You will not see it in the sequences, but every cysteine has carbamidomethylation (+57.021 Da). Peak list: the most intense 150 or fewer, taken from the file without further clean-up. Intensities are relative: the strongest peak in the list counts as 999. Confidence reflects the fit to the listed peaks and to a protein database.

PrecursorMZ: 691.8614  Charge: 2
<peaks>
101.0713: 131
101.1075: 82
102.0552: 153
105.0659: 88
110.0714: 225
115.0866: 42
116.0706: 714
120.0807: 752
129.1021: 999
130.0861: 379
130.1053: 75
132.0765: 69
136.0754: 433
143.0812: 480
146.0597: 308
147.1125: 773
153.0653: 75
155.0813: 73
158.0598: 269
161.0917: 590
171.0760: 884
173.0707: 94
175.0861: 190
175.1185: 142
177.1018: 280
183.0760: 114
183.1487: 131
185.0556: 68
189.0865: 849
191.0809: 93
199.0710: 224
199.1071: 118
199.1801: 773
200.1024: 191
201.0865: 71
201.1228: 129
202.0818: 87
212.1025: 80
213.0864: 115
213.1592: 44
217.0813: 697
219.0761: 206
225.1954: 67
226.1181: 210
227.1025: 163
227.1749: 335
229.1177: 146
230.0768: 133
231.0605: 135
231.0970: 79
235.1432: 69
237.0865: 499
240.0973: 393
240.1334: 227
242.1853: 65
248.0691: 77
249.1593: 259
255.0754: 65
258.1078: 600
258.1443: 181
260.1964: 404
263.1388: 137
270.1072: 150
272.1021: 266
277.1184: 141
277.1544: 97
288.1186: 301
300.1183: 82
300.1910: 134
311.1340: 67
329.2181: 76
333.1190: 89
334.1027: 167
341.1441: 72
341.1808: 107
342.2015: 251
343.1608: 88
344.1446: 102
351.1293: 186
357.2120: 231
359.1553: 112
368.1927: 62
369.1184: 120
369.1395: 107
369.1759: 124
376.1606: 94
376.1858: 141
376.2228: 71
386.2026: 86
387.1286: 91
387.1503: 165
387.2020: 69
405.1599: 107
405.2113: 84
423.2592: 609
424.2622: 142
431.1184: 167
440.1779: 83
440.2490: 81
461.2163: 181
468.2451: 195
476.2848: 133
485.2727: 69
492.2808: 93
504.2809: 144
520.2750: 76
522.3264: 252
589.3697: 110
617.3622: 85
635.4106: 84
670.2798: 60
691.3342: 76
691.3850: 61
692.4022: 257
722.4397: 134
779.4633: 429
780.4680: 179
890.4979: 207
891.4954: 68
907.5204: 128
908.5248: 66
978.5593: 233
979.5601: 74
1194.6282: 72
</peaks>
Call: STSEAQGSLVYIK
P(correct): 0.99
Mods: none | Formula: C60H99N15O22 | Theoretical neutral mass: 1381.7089 Da | Explained intensity: 43% | Backbone bonds with an ion: 10 of 12 | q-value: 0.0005 | Organism: Equus caballus | Observed mass: 1381.708 Da | Residues the ladder does not order: S1-T2, S3-E4
Fragment assignments: 101.0713 is imm Q; 101.1075 is imm K; 102.0552 is imm E; 129.1021 is y1-18; 130.0861 is y1-17; 130.1053 is y1-18+i; 136.0754 is imm Y; 147.1125 is y1; 161.0917 is a2; 171.0760 is b2-18; 189.0865 is b2; 240.1334 is internal-GSL-18; 242.1853 is y2-18; 258.1078 is b3-18; 258.1443 is internal-GSL; 260.1964 is y2; 270.1072 is internal-SEA-18; 288.1186 is internal-SEA; 300.1910 is internal-SLV; 357.2120 is internal-GSLV; 376.2228 is internal-LVY; 386.2026 is internal-QGSL; 387.1503 is b4-18; 405.1599 is b4; 423.2592 is y3; 424.2622 is y3+i; 522.3264 is y4; 635.4106 is y5; 722.4397 is y6; 779.4633 is y7; 780.4680 is y7+i; 890.4979 is y8-17; 891.4954 is y8-17+i; 907.5204 is y8; 908.5248 is y8+i; 978.5593 is y9; 979.5601 is y9+i; 1194.6282 is y11

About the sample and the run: The biological source of the sample is Equus caballus. Synovial fluid treated with hyaluronidase and filtered; native or ProteoMiner-depleted; trypsin (plus Lys-C for depleted) digestion; nanoLC Q Exactive, 60, 90 or 120 min gradients. Proteolytic enzyme: trypsin. Instrument = Q Exactive.